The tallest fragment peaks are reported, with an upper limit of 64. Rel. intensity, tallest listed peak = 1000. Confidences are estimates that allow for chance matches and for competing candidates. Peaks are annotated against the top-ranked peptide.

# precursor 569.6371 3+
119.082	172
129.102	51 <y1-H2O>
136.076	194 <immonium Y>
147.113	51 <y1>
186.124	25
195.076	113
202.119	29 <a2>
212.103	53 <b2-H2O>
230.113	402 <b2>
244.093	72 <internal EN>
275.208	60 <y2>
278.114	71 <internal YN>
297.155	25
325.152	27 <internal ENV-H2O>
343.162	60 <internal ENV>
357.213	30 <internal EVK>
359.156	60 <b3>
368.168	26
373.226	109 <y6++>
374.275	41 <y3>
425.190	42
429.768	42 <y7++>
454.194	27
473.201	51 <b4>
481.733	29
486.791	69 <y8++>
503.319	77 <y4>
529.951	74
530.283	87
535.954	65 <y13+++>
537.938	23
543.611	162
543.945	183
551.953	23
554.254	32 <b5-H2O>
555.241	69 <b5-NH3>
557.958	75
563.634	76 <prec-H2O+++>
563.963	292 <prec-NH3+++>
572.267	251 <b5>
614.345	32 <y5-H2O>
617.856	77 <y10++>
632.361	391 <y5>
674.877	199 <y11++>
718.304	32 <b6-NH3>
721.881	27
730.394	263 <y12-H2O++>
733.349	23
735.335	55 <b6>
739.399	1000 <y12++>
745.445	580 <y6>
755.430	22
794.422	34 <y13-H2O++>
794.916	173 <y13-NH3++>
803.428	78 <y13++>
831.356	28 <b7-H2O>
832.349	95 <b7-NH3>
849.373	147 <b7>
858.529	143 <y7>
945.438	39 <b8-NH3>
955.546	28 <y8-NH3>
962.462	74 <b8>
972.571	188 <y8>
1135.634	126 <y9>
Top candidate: TQENVYNIIEEVKK
ID confidence: firm
Also possible: nothing close
Calculated mass: 1705.8887 Da
Bond coverage: 13 of 13
Measured neutral mass: 1705.889 Da
Residues the ladder does not order: none

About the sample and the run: Sample details: run type: standard. The fragmentation method was HCD. Origin: chemical peptide synthesis.